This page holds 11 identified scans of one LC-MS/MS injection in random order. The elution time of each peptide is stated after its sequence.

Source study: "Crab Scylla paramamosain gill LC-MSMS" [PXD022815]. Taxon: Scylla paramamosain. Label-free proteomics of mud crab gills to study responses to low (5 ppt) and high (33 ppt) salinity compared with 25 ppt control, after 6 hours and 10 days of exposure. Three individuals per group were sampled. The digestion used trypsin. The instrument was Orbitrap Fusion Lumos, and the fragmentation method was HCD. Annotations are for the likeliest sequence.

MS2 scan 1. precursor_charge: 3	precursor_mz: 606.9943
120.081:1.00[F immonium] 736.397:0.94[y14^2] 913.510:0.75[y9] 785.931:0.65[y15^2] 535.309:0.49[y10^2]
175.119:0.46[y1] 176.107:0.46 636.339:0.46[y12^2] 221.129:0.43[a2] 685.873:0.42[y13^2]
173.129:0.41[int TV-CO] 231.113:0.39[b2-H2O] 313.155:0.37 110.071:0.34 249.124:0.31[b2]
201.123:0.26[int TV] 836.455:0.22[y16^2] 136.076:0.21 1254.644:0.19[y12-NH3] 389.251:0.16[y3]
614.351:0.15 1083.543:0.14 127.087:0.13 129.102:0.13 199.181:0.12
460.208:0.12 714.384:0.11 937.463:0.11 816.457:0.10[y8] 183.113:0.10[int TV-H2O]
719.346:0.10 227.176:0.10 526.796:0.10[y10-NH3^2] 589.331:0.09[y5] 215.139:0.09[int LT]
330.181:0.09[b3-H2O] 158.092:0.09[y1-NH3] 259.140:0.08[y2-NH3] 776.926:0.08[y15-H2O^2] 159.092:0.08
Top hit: FTVTVSDRPGGIAELTR
Confidence: 99%
RT (min): 36.7

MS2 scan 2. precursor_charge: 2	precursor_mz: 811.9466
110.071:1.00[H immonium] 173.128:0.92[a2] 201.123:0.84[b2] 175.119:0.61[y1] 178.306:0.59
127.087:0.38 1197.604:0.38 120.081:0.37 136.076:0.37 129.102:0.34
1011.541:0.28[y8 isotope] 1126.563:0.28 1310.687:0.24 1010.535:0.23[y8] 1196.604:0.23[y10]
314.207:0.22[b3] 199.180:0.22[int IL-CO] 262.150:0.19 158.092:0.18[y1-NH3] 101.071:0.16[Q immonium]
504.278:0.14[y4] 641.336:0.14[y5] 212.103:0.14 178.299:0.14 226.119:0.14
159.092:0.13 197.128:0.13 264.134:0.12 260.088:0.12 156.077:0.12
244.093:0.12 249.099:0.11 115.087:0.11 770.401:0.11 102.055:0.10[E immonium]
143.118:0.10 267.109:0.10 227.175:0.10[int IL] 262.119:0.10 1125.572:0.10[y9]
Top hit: SILIADLQQHSLER
Confidence: 99%
RT (min): 35.8

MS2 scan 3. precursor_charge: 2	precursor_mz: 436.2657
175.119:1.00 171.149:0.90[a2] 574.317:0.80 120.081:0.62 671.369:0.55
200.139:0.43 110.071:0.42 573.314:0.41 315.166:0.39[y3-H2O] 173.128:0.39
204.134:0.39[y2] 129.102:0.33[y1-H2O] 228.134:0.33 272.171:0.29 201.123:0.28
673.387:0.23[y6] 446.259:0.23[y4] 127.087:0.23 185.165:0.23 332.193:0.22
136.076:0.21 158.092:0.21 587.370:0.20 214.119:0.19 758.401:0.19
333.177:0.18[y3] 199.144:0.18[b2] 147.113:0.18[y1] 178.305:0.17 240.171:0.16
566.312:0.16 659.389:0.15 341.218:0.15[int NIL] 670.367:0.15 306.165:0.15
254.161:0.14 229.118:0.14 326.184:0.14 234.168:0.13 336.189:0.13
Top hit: VVNILEGK
Confidence: 99%
RT (min): 23.9

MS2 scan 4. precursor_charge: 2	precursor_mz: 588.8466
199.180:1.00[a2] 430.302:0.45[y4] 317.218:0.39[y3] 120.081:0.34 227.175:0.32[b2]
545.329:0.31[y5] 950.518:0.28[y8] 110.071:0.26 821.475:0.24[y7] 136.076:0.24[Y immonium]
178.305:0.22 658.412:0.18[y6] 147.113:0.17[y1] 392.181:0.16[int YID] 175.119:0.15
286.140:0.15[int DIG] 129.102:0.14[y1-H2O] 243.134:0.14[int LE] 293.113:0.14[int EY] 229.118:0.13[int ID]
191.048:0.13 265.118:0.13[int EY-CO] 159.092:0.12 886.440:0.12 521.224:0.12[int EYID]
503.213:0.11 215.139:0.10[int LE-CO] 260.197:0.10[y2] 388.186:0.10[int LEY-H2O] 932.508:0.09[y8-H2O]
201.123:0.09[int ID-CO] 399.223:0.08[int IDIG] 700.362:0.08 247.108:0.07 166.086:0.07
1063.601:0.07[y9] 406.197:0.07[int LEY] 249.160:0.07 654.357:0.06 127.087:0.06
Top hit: LLEYIDIGLK
Confidence: 99%
RT (min): 53.8

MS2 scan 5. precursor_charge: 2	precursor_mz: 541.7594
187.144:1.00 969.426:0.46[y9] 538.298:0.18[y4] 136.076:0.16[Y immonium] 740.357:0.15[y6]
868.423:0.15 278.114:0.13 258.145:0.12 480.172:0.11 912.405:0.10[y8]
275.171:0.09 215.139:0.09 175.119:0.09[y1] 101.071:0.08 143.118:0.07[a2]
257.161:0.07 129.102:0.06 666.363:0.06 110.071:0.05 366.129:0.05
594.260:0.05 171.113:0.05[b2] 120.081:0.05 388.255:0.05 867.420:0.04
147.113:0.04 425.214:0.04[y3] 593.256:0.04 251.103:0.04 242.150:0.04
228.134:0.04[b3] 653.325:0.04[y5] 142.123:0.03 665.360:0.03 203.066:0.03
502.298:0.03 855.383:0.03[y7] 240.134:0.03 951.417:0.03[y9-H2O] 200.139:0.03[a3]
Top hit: IGGDSDLSYR
Confidence: 99%
RT (min): 18.4

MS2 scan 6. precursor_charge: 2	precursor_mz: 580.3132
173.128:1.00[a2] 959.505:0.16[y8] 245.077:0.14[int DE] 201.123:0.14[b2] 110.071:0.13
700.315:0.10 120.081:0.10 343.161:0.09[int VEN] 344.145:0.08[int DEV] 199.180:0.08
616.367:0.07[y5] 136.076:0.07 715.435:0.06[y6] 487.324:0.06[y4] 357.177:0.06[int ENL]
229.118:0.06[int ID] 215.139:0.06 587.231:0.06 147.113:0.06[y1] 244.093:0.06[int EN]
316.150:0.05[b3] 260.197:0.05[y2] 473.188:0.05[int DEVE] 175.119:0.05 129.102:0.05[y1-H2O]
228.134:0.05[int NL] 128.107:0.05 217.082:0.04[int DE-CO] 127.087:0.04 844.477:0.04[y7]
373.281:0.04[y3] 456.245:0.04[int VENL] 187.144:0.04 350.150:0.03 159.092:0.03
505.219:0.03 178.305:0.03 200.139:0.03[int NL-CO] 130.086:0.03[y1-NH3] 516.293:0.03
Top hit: SIDEVENLIK
Confidence: 99%
RT (min): 40.4

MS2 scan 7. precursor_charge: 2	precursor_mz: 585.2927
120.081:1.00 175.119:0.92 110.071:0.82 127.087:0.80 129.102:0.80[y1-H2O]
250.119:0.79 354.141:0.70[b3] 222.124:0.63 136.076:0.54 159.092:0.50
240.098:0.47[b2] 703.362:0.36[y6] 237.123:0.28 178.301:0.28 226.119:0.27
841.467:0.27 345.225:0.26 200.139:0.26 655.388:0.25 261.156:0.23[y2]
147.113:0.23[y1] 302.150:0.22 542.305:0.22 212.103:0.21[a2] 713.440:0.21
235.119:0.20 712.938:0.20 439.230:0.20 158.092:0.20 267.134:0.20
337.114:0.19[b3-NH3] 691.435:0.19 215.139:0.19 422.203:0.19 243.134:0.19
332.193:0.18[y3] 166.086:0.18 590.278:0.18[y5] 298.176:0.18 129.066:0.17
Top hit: [Gln->pyro-Glu]-QQNIIEEANK
Confidence: 99%
RT (min): 30.3

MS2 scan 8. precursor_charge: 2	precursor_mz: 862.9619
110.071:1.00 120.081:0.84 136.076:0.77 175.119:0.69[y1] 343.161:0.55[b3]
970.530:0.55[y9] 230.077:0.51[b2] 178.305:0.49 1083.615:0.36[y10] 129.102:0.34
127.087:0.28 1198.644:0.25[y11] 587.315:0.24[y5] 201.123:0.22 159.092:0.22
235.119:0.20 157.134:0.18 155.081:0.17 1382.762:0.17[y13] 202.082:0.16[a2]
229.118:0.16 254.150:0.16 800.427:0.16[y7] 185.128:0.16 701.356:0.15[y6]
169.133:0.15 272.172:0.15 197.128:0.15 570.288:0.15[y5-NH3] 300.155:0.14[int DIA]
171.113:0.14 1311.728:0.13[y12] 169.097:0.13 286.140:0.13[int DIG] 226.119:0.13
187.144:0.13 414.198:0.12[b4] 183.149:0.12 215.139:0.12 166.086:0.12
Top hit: NDIALDIGIVNPSLDR
Confidence: 99%
RT (min): 56.0

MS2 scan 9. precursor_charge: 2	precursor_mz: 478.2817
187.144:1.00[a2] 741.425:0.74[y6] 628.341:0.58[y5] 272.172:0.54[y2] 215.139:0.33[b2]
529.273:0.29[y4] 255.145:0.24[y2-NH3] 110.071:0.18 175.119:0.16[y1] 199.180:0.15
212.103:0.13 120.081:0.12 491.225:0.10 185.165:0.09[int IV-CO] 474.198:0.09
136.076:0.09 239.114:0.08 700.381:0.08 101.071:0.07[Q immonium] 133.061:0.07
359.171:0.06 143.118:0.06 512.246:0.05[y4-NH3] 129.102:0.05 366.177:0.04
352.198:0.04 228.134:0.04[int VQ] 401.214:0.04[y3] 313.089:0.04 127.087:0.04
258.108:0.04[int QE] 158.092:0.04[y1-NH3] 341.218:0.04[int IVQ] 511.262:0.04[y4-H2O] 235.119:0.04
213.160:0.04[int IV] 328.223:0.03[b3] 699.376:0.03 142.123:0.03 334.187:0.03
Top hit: TLIVQEPR
Confidence: 99%
RT (min): 20.1

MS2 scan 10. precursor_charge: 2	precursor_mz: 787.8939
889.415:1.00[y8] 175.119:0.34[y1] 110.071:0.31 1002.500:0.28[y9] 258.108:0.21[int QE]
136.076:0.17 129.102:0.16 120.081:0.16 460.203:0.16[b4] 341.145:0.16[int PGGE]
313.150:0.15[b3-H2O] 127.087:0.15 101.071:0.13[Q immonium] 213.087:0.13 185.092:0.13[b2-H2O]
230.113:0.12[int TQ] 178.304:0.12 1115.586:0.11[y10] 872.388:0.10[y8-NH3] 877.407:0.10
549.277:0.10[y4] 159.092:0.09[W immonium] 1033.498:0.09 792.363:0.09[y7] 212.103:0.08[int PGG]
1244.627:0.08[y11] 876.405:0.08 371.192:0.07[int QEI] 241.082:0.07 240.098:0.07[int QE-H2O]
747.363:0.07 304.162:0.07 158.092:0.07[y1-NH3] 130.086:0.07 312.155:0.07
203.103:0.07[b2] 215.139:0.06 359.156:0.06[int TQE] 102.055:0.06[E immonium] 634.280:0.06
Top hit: TTQEIIPGGEWTSR
Confidence: 99%
RT (min): 35.5

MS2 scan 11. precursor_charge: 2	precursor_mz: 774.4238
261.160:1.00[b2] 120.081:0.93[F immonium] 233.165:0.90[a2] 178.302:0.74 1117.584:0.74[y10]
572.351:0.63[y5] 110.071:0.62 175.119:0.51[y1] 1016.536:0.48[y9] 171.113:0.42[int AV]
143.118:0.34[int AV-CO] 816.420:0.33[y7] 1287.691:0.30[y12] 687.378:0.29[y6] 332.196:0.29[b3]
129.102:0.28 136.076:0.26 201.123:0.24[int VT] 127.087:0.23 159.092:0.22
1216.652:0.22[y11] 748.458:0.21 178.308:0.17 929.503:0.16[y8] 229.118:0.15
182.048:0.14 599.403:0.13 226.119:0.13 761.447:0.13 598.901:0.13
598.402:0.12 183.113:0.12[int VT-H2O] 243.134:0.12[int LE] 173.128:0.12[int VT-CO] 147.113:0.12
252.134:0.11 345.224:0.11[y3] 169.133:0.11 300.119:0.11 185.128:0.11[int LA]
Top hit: FLAVTSLEDVQAVR
Confidence: 99%
RT (min): 48.8